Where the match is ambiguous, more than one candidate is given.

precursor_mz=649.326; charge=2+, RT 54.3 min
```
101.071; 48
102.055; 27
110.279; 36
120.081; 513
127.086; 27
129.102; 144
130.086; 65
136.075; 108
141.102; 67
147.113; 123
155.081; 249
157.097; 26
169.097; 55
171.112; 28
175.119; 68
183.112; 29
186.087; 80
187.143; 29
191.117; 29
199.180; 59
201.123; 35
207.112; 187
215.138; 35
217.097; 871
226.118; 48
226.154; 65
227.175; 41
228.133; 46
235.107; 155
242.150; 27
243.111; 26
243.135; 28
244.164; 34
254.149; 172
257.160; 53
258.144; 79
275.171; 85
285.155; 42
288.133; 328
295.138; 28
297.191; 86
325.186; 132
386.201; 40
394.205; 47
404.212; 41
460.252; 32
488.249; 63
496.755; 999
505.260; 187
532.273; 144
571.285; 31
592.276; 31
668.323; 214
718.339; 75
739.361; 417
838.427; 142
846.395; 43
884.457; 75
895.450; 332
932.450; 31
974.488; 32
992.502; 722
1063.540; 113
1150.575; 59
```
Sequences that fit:
1) FSAPGVAYTEQK [99%]
Chemical formula: C59H88N14O19 | Share of listed intensity explained: 86% | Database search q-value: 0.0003 | Measured neutral mass: 1296.637 Da | Order not shown by the fragments: none
Peak identities:
m/z 101.071: imm. Q
m/z 102.055: imm. E
m/z 120.081: imm. F
m/z 127.086: int(PG-CO)
m/z 129.102: y1-H2O
m/z 130.086: y1-NH3
m/z 136.075: imm. Y
m/z 141.102: int(AP-CO)
m/z 147.113: y1
m/z 155.081: int(PG)
m/z 157.097: int(GV)
m/z 169.097: int(AP)
m/z 171.112: int(VA)
m/z 207.112: a2
m/z 217.097: b2-H2O
m/z 226.118: int(APG)
m/z 228.133: int(GVA)
m/z 235.107: b2
m/z 254.149: int(PGV)
m/z 257.160: y2-H2O
m/z 258.144: y2-NH3
m/z 275.171: y2
m/z 288.133: b3-H2O
m/z 325.186: int(APGV)
m/z 386.201: y3-H2O
m/z 404.212: y3
m/z 488.249: int(PGVAY)
m/z 496.755: y9^2+
m/z 505.260: y4
m/z 532.273: y10^2+
m/z 668.323: y5
m/z 739.361: y6
m/z 838.427: y7
m/z 895.450: y8
m/z 974.488: y9-H2O
m/z 992.502: y9
m/z 1063.540: y10
m/z 1150.575: y11

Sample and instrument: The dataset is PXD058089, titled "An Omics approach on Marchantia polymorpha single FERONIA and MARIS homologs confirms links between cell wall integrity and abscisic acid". The sample was obtained from Marchantia polymorpha. The sample: run type: fraction series; material: thallus with rhizoids; pooled conditions: Tak-1, Tak-2, Mpfer-1, Mpmri-1; extract: strong cation exchange fractionation; fraction: SCX fraction 5. Enzymatic digestion was performed using trypsin. Peptides were fragmented with HCD and the spectra were recorded on Q Exactive Plus.